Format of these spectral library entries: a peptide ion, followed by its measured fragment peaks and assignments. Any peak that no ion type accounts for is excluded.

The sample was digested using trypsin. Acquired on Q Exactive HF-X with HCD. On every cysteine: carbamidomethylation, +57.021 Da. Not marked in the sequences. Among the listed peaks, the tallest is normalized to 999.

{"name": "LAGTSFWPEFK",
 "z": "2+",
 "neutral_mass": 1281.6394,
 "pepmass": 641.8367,
 "ms2": {"120.083": [180, "imm(F)"], "129.104": [532, "y1-H2O"], "130.088": [482, "y1-NH3"], "147.115": [999, "y1"], "157.136": [629, "a2"], "185.131": [591, "b2"], "242.154": [228, "b3"], "294.186": [234, "y2"], "520.284": [887, "y4"], "706.365": [243, "y5"], "853.426": [161, "y6"], "940.466": [162, "y7"], "1098.538": [316, "y9"]}}
Match confidence: confident

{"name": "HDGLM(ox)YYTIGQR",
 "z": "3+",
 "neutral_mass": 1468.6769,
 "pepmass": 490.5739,
 "ms2": {"110.073": [73, "imm(H)"], "136.078": [999, "imm(Y)"], "158.094": [18, "y1-NH3"], "175.122": [91, "y1"], "253.097": [24, "b2"], "285.625": [52, "b5^2"], "360.204": [138, "y3"], "395.209": [17, "a4"], "423.204": [114, "b4"], "473.291": [104, "y4"], "506.247": [20, "b5-CH4SO"], "570.241": [136, "b5"], "574.339": [232, "y5"], "669.309": [19, "b6-CH4SO"], "719.398": [22, "y6-H2O"], "733.308": [98, "b6"], "737.402": [42, "y6"], "900.474": [29, "y7"]}}
Match confidence: confident